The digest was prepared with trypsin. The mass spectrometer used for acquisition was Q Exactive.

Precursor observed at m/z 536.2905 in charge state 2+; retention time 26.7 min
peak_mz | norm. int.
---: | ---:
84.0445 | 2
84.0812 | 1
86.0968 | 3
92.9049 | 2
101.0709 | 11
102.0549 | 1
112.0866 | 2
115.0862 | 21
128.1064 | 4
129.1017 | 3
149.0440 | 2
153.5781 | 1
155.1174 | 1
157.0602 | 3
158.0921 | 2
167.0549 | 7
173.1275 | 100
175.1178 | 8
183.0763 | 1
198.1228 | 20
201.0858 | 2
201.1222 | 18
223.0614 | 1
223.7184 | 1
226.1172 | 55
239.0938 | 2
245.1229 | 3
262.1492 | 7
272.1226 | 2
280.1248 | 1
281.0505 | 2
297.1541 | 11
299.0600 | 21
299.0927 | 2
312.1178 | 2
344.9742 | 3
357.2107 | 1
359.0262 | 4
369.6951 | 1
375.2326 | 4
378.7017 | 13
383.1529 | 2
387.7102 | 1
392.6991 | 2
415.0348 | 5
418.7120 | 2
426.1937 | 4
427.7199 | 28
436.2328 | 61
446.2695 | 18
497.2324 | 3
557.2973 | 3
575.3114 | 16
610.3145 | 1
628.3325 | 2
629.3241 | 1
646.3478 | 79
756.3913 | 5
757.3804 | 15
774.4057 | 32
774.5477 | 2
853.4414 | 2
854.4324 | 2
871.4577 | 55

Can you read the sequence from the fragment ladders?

Neutral mass 1070.566 Da (precursor m/z 536.2905, 2+).

y ladder, starting at 19.018 for water plus a proton, read from the C-terminus:
y1 175.1178: +156.1000 = R
y2 262.1492: +87.0314 = S
y3 375.2326: +113.0834 = L/I
y4 446.2695: +71.0369 = A
y5 575.3114: +129.0419 = E
y6 646.3478: +71.0364 = A
y7 774.4057: +128.0579 = Q
y8 871.4577: +97.0520 = P
What remains between the final y ion and the whole peptide (MH+)? 200.12 = a gap that fits L/I + S, or T + V (order open)

Sequence with mass gaps: (200.12 Da)PQAEALSR. Mass does not tell L from I, so L stands for either.

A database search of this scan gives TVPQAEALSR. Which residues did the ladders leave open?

200.12 Da is TV, whose residues add up to 200.116.
Whole peptide: calculated 1070.572 Da, measured 1070.566.

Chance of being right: 99%
Marked peaks: immonium E-H2O 84.0445 | immonium L/I 86.0968 | immonium Q 101.0709 | immonium E 102.0549 | immonium R-NH3 112.0866 | y1-NH3 158.0921 | a2 173.1275 | y1 175.1178 | AE-H2O internal 183.0763 | PQ-CO internal 198.1228 | AE internal 201.0858 | b2 201.1222 | PQ internal 226.1172 | y2-NH3 245.1229 | y2 262.1492 | AEA internal 272.1226 | PQA internal 297.1541 | y3 375.2326 | y7-H2O++ 378.7017 | y7++ 387.7102 | PQAE internal 426.1937 | y8-NH3++ 427.7199 | y8++ 436.2328 | y4 446.2695 | PQAEA internal 497.2324 | y5-H2O 557.2973 | y5 575.3114 | PQAEAL internal 610.3145 | y6-H2O 628.3325 | y6-NH3 629.3241 | y6 646.3478 | y7-H2O 756.3913 | y7-NH3 757.3804 | y7 774.4057 | y8-H2O 853.4414 | y8-NH3 854.4324 | y8 871.4577